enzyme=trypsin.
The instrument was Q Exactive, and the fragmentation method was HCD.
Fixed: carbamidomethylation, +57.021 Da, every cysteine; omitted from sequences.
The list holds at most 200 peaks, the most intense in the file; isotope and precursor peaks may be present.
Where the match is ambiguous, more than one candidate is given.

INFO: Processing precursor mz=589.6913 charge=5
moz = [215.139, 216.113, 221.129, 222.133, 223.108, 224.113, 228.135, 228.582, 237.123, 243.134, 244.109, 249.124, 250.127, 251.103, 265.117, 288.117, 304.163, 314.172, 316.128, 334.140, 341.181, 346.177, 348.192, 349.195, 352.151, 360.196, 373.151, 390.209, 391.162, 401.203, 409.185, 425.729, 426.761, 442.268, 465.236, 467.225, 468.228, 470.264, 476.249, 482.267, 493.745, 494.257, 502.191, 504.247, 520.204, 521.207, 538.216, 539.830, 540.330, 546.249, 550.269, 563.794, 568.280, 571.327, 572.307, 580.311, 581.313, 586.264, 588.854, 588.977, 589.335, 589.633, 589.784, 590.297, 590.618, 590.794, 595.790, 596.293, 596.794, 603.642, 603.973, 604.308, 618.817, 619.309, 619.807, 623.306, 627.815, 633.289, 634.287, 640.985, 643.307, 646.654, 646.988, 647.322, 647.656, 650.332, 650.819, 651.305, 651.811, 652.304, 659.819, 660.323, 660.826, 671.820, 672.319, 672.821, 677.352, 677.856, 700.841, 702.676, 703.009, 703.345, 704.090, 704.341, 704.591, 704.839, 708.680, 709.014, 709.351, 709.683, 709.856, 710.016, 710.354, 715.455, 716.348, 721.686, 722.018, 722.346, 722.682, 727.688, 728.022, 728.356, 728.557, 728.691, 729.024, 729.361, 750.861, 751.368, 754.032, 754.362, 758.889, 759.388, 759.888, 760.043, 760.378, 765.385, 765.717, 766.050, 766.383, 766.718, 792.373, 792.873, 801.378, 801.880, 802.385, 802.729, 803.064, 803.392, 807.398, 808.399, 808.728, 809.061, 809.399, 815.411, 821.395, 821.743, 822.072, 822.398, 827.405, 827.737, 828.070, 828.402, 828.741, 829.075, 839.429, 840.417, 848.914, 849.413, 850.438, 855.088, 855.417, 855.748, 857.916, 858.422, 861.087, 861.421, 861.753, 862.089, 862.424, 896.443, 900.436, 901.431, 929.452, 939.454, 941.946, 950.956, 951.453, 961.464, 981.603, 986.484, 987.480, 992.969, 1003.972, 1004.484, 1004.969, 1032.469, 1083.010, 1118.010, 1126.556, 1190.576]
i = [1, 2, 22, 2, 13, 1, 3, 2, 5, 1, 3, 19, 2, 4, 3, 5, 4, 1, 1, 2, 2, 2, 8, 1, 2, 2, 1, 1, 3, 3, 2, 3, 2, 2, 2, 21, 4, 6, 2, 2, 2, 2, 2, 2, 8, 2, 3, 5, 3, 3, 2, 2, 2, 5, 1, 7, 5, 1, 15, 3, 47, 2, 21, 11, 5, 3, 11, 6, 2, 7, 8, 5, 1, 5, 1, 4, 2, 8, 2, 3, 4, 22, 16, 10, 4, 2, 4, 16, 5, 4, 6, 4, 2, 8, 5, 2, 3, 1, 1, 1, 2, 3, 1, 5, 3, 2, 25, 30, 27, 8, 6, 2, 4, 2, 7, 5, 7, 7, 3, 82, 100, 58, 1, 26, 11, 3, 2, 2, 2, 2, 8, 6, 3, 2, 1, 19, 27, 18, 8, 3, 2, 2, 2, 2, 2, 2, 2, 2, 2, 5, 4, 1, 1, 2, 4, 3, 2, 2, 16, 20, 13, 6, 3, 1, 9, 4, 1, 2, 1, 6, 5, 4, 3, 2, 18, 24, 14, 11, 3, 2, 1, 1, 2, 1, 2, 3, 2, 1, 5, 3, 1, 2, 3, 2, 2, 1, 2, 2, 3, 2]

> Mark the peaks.
304.163 y2; 467.225 y3; 580.311 y4; 341.181 y5++; 839.429 y7; 603.642 y14+++; 646.654 y15+++; 708.680 y16+++; 727.688 y17+++; 765.385 y18+++; 808.399 y19+++; 827.405 y20+++; 861.087 y21+++; 465.236 b4; 651.305 b6; 702.676 b17+++; 896.443 y14-NH3++; 346.177 b3-H2O; 504.247 b5-H2O; 633.289 b6-H2O; 623.306 a6; 215.139 internal TL; 216.113 internal GW-CO; 223.108 internal SY-CO; 237.123 internal YT-CO; 243.134 internal EL; 244.109 internal GW; 251.103 internal SY; 265.117 internal YT; 288.117 internal TGE; 316.128 internal WE; 334.140 internal SYT-H2O; 352.151 internal SYT; 373.151 internal GWE; 401.203 internal TGEL; 224.113 internal SY-CO isotope; 468.228 y3 isotope; 581.313 y4 isotope; 603.973 y14+++ isotope; 604.308 y14+++ 2nd isotope; 634.287 b6-H2O isotope; 646.988 y15+++ isotope; 647.322 y15+++ 2nd isotope; 647.656 y15+++ 3rd isotope; 652.304 b6 isotope; 703.009 b17+++ isotope; 703.345 b17+++ 2nd isotope; 709.014 y16+++ isotope; 709.351 y16+++ 2nd isotope; 709.683 y16+++ 3rd isotope; 728.022 y17+++ isotope; 728.356 y17+++ 2nd isotope; 728.691 y17+++ 3rd isotope; 765.717 y18+++ isotope; 766.050 y18+++ 2nd isotope; 766.383 y18+++ 3rd isotope; 808.728 y19+++ isotope; 809.061 y19+++ 2nd isotope; 809.399 y19+++ 3rd isotope; 827.737 y20+++ isotope; 828.070 y20+++ 2nd isotope; 828.402 y20+++ 3rd isotope; 861.421 y21+++ isotope; 861.753 y21+++ 2nd isotope; 862.089 y21+++ 3rd isotope

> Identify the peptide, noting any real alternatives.
#1 ISYTGELGWELYHRREDSATLYER (confidence 99%)

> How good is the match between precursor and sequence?
m/z calculated: 589.6903. Resulting error: +1.7 ppm.

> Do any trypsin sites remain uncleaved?
2 missed, following R14 and R15.